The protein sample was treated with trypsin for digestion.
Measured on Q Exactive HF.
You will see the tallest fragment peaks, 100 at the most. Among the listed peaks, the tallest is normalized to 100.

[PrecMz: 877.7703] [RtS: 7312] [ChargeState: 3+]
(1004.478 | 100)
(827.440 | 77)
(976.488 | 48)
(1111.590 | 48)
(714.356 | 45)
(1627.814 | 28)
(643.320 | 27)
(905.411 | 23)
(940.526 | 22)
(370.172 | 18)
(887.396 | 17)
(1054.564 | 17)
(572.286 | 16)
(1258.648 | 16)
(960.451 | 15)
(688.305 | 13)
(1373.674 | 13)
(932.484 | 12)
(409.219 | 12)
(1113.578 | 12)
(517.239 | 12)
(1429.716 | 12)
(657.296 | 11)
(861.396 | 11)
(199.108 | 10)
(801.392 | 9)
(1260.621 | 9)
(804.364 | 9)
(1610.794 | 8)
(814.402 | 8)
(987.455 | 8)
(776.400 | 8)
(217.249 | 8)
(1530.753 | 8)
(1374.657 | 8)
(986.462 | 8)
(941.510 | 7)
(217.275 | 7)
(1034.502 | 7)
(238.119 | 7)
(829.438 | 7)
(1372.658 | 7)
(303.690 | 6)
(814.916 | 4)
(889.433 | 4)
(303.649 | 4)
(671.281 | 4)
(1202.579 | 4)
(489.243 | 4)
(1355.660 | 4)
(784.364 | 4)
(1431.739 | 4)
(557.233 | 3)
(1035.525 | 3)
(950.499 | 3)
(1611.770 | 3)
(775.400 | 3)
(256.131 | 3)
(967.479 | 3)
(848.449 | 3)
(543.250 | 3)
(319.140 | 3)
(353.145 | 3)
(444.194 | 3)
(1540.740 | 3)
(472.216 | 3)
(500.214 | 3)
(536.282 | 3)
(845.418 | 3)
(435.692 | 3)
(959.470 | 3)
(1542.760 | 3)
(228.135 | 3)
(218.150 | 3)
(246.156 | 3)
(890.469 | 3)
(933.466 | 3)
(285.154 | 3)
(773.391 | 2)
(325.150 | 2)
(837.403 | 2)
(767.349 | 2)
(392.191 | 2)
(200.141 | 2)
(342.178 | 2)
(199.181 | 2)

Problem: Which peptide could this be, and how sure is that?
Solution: N[+0.9840]GDRVNFTVPTGNFGNILAAYYAR 90%

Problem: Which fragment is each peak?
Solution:
199.108 → int(PT)
200.141 → int(NI-CO)
228.135 → int(NI)
238.119 → int(PTG-H2O)
246.156 → y2
256.131 → int(PTG)
285.154 → int(GNI)
319.140 → int(GNF)
370.172 → int(PTGN)
392.191 → y3-NH3
409.219 → y3
517.239 → int(PTGNF)
543.250 → b5
572.286 → y4
643.320 → y5
657.296 → b6
714.356 → y6
804.364 → b7
827.440 → y7
887.396 → b8-H2O
905.411 → b8
940.526 → y8
959.470 → b18 2+
976.488 → a9
986.462 → b9-H2O
987.455 → b9-NH3
1004.478 → b9
1054.564 → y9
1111.590 → y10
1202.579 → b11
1258.648 → y11
1429.716 → y13
1530.753 → y14
1610.794 → y15-NH3
1627.814 → y15

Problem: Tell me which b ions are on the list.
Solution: b5, b6, b7, b8, b9, b11 and b18.

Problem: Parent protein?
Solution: Threonine synthase (thrC, Q8DWH9), residues 256 to 279.

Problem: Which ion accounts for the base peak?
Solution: The peak at m/z 1004.478 is b9: the first 9 residues (NGDRVNFTV), charge 1+.